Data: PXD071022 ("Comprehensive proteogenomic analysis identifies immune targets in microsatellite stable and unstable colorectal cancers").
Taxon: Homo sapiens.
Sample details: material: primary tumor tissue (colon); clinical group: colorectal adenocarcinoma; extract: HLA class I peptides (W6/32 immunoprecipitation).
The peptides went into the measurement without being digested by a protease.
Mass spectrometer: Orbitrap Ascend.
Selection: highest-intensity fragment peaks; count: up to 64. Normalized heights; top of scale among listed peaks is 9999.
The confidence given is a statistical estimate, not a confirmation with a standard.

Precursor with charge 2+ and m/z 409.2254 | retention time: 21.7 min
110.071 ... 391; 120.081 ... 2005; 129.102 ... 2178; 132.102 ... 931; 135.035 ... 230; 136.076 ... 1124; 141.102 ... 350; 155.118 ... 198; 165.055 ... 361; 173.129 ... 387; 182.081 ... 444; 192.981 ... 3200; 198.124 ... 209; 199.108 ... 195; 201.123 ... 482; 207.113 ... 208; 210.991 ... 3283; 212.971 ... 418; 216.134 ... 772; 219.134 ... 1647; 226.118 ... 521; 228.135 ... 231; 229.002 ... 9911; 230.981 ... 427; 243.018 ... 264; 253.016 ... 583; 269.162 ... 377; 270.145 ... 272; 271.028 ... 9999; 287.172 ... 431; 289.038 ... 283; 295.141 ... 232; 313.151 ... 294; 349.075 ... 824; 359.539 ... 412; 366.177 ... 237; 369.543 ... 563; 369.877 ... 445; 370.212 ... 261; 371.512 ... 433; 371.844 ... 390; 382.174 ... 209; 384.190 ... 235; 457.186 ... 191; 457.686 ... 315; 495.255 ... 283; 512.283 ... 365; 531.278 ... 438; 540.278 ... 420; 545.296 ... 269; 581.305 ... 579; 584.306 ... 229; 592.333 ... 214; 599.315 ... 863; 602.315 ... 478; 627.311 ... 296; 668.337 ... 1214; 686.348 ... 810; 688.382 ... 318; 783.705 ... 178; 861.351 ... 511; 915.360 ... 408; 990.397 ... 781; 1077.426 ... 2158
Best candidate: APGASKSSL - 0.90
Elemental formula: C34H60N10O13 | Calculated monoisotopic mass: 816.4341 Da | Precursor error: +2.6 ppm | Share of listed intensity explained: 15%
Peak annotations: 219.134: y2, 668.337: b8-H2O, 132.102: y1, 599.315: b7, 686.348: b8, 581.305: b7-H2O, 226.118: b3, 201.123: y2-H2O, 512.283: b6, 141.102: a2, 495.255: b6-NH3, 366.177: b5-H2O, 384.190: b5, 592.333: y6, 198.124: a3